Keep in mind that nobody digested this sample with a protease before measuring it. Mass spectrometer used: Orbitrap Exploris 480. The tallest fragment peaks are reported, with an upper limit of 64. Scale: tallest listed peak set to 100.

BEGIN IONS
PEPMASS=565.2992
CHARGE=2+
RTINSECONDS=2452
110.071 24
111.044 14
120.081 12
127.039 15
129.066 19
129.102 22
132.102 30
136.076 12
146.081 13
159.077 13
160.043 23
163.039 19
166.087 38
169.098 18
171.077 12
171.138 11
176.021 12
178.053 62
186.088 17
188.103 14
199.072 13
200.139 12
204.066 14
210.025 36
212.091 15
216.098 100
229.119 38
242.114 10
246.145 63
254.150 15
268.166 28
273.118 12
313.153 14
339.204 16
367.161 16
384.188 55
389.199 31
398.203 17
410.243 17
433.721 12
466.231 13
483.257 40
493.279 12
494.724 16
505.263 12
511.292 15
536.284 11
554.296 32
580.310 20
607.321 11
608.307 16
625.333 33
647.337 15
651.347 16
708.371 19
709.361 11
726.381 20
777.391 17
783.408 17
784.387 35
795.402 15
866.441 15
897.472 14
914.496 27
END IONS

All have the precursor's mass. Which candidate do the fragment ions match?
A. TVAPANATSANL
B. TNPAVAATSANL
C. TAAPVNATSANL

Selected: B, TNPAVAATSANL. Per candidate, the matched b and y ions number 6 for A, 12 for B and 6 for C.

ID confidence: 99%
Fragment matches:
  132.102 y1
  246.145 y2
  505.263 y5
  647.337 y7
  914.496 y10
  216.098 b2
  313.153 b3
  384.188 b4
  483.257 b5
  554.296 b6
  625.333 b7
  726.381 b8
  229.119 y2-17
  897.472 y10-17
  199.072 b2-17
  367.161 b4-17
  466.231 b5-17
  536.284 b6-18
  607.321 b7-18
  608.307 b7-17
  708.371 b8-18
  795.402 b9-18
  866.441 b10-18
  188.103 a2
  159.077 internal SA
  169.098 internal PA
  186.088 internal AN
  268.166 internal PAV
  273.118 internal SAN
  339.204 internal PAVA
  410.243 internal PAVAA
  511.292 internal PAVAAT